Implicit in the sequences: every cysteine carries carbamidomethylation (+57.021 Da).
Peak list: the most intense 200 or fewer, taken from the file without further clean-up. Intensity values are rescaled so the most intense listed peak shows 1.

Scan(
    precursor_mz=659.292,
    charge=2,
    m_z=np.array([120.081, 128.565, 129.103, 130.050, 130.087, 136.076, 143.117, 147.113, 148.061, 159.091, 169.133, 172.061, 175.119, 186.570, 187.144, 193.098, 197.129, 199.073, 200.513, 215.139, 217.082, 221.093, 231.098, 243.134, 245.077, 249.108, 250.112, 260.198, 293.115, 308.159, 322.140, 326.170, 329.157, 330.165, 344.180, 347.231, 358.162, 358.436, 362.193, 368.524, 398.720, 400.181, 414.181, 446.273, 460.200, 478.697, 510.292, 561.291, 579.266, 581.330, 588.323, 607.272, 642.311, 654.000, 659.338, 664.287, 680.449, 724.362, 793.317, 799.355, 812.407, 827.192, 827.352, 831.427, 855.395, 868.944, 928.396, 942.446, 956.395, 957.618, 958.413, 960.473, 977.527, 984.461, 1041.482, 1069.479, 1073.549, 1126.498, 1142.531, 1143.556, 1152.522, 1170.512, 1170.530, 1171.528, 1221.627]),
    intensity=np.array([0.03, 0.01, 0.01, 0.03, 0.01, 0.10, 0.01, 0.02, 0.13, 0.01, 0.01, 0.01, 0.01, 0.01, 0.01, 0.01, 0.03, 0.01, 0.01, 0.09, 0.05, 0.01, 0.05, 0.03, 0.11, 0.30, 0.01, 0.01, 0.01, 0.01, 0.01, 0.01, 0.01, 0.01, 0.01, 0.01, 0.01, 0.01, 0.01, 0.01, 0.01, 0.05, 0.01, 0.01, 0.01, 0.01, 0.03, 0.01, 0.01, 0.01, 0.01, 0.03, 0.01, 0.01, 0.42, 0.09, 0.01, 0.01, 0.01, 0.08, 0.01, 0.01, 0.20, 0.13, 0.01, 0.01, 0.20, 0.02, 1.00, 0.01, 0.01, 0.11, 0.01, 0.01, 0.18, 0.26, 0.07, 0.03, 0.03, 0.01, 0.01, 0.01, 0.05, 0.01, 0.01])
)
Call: GRDMFGYEITE, 0.99
Modifications: none
Calculated monoisotopic mass: 1316.5707 Da
Intensity explained: 68%
Cleavages seen: 8 of 10
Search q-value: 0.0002
Protein: Nuclear pore complex protein (LOC113505821, A0A7E5WVA0)
Taxon: Trichoplusia ni
Interpreted peaks:
* 120.081 = imm F
* 130.050 = y1-H2O
* 136.076 = imm Y
* 148.061 = y1
* 187.144 = int(IT-CO)
* 193.098 = int(GY-CO)
* 197.129 = int(IT-H2O)
* 215.139 = int(IT)
* 221.093 = int(GY)
* 231.098 = y2-H2O
* 243.134 = int(EI)
* 249.108 = y2
* 250.112 = y2 M+1
* 293.115 = int(YE)
* 329.157 = b3
* 344.180 = y3-H2O
* 362.193 = y3
* 414.181 = b7++
* 460.200 = b4
* 478.697 = b8++
* 607.272 = b5
* 664.287 = b6
* 799.355 = a7
* 827.352 = b7
* 928.396 = a8
* 956.395 = b8
* 1041.482 = a9
* 1069.479 = b9
* 1142.531 = a10
* 1152.522 = b10-H2O
* 1170.530 = b10
* 1171.528 = b10 M+1

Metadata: The study covers Spodoptera frugiperda and Trichoplusia ni. Experimental condition: strain: High Five; material: cells; extract: tryptic peptides, high pH reversed-phase prefractionated; method: MaxQuant Andromeda peak list, HCD FTMS. Protein digestion was performed with trypsin. Fragment m/z values are singly charged equivalents where a charge could be assigned, and as recorded otherwise.